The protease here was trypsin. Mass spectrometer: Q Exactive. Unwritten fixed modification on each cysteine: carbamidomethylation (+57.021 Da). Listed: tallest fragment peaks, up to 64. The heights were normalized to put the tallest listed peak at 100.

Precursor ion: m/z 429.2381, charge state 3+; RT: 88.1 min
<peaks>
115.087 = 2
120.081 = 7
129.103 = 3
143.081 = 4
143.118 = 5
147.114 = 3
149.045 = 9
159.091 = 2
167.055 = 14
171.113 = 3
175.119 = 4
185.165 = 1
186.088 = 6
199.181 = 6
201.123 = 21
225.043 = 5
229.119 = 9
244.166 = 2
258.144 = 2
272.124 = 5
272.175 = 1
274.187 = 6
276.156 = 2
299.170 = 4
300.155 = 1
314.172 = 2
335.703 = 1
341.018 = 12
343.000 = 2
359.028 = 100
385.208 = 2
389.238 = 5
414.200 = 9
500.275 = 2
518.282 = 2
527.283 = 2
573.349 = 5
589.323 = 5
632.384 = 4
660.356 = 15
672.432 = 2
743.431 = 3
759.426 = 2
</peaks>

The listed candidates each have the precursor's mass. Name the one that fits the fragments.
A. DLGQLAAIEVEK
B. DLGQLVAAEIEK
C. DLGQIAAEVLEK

Answer: B, DLGQLVAAEIEK.

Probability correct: 99%
Peaks accounted for:
- 147.114: y(1)
- 276.156: y(2)
- 389.238: y(3)
- 518.282: y(4)
- 589.323: y(5)
- 660.356: y(6)
- 759.426: y(7)
- 229.119: b(2)
- 414.200: b(4)
- 527.283: b(5)
- 129.103: y(1)-H2O
- 500.275: y(4)-H2O
- 201.123: a(2)
- 258.144: a(3)
- 272.124: int. AAE
- 299.170: int. LGQ
- 314.172: int. AEI
- 385.208: int. AAEI